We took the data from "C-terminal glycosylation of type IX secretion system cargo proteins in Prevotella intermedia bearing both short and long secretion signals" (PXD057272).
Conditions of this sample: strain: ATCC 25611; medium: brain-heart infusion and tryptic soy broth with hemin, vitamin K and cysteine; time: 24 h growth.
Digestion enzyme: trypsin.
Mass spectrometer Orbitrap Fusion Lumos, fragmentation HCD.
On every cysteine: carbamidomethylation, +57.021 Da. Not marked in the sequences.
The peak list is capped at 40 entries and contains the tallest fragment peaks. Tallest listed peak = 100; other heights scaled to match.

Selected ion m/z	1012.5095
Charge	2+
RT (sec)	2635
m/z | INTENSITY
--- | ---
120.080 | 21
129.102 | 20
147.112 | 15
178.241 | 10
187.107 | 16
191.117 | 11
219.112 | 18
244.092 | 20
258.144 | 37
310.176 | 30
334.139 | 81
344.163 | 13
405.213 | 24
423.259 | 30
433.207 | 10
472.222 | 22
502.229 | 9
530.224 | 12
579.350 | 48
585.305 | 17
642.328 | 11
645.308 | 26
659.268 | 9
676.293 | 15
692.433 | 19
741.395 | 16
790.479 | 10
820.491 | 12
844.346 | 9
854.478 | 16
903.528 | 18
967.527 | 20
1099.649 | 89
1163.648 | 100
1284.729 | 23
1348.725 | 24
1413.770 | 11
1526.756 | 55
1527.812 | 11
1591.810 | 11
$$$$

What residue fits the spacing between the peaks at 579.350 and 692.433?
The peaks are 113.083 apart, matching leucine or isoleucine (L/I) with residue mass 113.084.

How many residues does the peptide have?
18 residues long.

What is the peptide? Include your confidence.
FADVNEGQPVM(+15.99)QIGVLYK
Assignment confidence: very high
Close rivals: none in contention

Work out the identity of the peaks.
120.080 -> imm. F; 129.102 -> y1-H2O; 147.112 -> y1; 191.117 -> a2; 219.112 -> b2; 244.092 -> int. NE; 310.176 -> y2; 334.139 -> b3; 344.163 -> int. PVM(+15.99); 405.213 -> a4; 423.259 -> y3; 433.207 -> b4; 472.222 -> int. QPVM(+15.99); 530.224 -> b5-NH3; 579.350 -> y5; 585.305 -> int. PVM(+15.99)QI; 642.328 -> int. PVM(+15.99)QIG; 659.268 -> b6-NH3; 676.293 -> b6; 692.433 -> y6; 820.491 -> y7; 844.346 -> b8-NH3; 903.528 -> y8-CH4SO; 967.527 -> y8; 1099.649 -> y10-CH4SO; 1163.648 -> y10; 1284.729 -> y12-CH4SO; 1348.725 -> y12; 1413.770 -> y13-CH4SO; 1527.812 -> y14-CH4SO; 1591.810 -> y14

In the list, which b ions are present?
b2, b3, b4 and b6.

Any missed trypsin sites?
No.

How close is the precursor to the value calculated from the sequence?
Error in ppm: -2.0 (calculated m/z 1012.5115).

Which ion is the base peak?
For m/z 1163.648, the assignment is y10: the last 10 residues (PVMQIGVLYK), charge 1+.